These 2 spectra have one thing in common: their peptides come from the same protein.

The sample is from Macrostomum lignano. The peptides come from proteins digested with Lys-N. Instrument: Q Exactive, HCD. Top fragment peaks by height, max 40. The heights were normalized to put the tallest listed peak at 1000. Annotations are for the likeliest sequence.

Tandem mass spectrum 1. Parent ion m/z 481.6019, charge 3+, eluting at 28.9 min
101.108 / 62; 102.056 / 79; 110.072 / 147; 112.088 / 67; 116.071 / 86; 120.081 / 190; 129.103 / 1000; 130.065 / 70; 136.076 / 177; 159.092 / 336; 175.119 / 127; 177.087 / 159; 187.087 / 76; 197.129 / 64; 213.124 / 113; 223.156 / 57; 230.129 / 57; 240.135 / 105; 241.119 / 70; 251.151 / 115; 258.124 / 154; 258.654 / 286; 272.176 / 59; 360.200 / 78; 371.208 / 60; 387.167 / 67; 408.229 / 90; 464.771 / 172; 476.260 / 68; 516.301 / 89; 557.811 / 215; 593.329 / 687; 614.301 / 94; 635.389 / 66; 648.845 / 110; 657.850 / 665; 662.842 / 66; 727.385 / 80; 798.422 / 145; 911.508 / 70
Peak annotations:
- 593.33: y10^2+
- 657.85: y11^2+
- 159.09: immonium W
- 258.65: y4^2+
- 557.81: y9^2+
- 464.77: y8^2+
- 258.12: int. AW
- 798.42: y7-NH3
- 175.12: y1
- 648.85: y11-H2O^2+
- 240.14: b2-H2O
- 614.30: y5-NH3
- 408.23: y7^2+
- 516.30: y4
- 727.39: y6-NH3
- 102.06: immonium E
- 360.20: y3
- 911.51: y8-NH3
- 241.12: b2-NH3
- 387.17: int. EAW
- 112.09: immonium R-NH3
- 101.11: a1
- 371.21: int. AWL
- 230.13: int. AW-CO
ID: KEAWLAIDRQGR [99%]

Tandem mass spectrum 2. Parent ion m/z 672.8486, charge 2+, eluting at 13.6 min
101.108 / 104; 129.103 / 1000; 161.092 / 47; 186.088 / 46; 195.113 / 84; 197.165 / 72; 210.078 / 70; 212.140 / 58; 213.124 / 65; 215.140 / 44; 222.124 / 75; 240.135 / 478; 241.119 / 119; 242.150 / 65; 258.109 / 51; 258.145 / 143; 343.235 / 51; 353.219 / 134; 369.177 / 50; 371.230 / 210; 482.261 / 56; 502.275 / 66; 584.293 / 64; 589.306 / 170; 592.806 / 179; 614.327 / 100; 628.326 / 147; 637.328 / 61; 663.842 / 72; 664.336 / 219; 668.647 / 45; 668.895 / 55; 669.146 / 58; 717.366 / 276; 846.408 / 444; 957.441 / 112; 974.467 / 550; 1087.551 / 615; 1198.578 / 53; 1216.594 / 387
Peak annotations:
- 1087.55: y10
- 974.47: y9
- 240.14: b2-H2O
- 846.41: y8
- 1216.59: y11
- 717.37: y7
- 664.34: parent-NH3^2+
- 371.23: b3
- 592.81: b10^2+
- 589.31: y6
- 628.33: b5
- 258.15: b2
- 353.22: b3-H2O
- 241.12: b2-NH3
- 957.44: y9-NH3
- 101.11: a1
- 663.84: parent-H2O^2+
- 502.28: y5
- 242.15: int. IQ
- 584.29: b10-NH3^2+
- 482.26: b4-NH3
- 1198.58: y11-H2O
- 343.24: a3
- 258.11: y3-NH3
- 161.09: y2
- 186.09: int. AN
ID: KEIQEQSRANAA [99%]

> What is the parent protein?
EF-hand domain-containing protein (A0A1I8GCD0).

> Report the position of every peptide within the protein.
KEAWLAIDRQGR (5-16), KEIQEQSRANAA (67-78).

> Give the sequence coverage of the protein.
Residue count: 24 covered of 171 total (14%).